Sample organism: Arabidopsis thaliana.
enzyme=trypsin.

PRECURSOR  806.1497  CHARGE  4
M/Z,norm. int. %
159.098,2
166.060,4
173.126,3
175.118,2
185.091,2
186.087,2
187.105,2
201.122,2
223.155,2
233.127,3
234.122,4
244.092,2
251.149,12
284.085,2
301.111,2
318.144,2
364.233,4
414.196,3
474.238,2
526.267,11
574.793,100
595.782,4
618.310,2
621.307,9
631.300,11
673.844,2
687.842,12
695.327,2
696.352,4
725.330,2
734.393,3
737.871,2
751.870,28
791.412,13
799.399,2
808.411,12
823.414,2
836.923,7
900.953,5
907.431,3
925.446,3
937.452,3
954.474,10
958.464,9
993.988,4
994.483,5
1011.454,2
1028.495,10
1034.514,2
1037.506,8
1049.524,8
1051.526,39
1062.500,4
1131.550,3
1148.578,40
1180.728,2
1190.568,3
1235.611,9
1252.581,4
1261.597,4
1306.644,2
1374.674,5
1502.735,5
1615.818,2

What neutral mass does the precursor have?
That works out to 3220.570 Da: (m/z − 1.00728) × 4.

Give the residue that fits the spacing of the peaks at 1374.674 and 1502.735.
Here the gap is 128.061, a match for glutamine (Q) with its residue mass of 128.059.

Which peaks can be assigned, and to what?
574.79 is y10²⁺, 1148.58 is y10, 1051.53 is y9, 751.87 is b13²⁺, 791.41 is y7, 251.15 is b2, 808.41 is b14²⁺, 687.84 is b12²⁺, 631.30 is b11²⁺, 526.27 is y9²⁺, 954.47 is y8, 1028.50 is b19-H2O²⁺, 958.46 is b17²⁺, 621.31 is y5, 1235.61 is y11, 1037.51 is b19²⁺, 836.92 is b15²⁺, 1374.67 is b12, 994.48 is b18²⁺ iso1, 900.95 is b16²⁺, 1502.74 is b13, 364.23 is b3, 1261.60 is b11, 1062.50 is b9, 993.99 is b18²⁺, 595.78 is b10²⁺, 1131.55 is y10-NH3, 414.20 is int LGQD, 925.45 is b8, 173.13 is int TV-CO, 734.39 is y6, 1190.57 is b10, 907.43 is b8-H2O, 937.45 is y8-NH3, 301.11 is int GQD, 1615.82 is b14, 201.12 is int TV, 175.12 is y1, 618.31 is y11²⁺, 474.24 is y4, 244.09 is int QD, 186.09 is int GQ, 1306.64 is y12, 799.40 is y22³⁺, 223.16 is a2, 318.14 is int PYG, 185.09 is int SP, 725.33 is b6

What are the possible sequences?
IHLDDMTVHQALQLGQDASPPYGIFNGQR
Reliability: secure, 99%

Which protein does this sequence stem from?
Sucrose nonfermenting 4-like protein (SNF4, Q944A6), residues 408 to 436 (not unique: other genes encoding it, 2).

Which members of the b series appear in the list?
b2, b3, b6, b8, b9, b10, b11, b12, b13, b14, b15, b16, b17, b18 and b19.

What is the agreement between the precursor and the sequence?
Calculated m/z 806.1504 implies an error of -0.8 ppm.

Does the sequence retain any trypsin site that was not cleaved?
Zero.